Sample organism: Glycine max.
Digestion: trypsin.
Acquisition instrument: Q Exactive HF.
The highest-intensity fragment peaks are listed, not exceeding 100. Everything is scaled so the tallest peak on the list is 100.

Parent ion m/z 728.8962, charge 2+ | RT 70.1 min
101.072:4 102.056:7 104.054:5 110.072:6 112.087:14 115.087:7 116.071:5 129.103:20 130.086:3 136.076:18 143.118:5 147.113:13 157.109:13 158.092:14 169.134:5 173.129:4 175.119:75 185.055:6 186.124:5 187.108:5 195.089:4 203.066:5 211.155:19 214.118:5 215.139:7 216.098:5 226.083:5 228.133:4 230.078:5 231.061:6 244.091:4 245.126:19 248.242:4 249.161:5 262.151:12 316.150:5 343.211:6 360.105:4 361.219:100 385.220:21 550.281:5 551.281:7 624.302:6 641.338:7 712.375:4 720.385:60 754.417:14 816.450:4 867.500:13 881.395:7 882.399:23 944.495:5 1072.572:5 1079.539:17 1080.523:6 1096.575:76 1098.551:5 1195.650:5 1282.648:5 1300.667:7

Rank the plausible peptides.
RVEQQLINDVSR
Confidence: 99%

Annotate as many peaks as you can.
  101.072 imm. Q
  102.056 imm. E
  112.087 imm. R-NH3
  157.109 y1-H2O+
  158.092 y1-NH3+
  175.119 y1+
  187.108 int VS
  228.133 int IN
  230.078 int ND
  245.126 y2-NH3+
  262.151 y2+
  343.211 y3-H2O+
  361.219 y3+
  385.220 b3+
  624.302 b5-NH3+
  641.338 b5+
  720.385 parent-NH3++
  754.417 b6+
  816.450 y7+
  867.500 b7+
  1072.572 y9+
  1079.539 b9-NH3+
  1096.575 b9+
  1195.650 b10+
  1300.667 y11+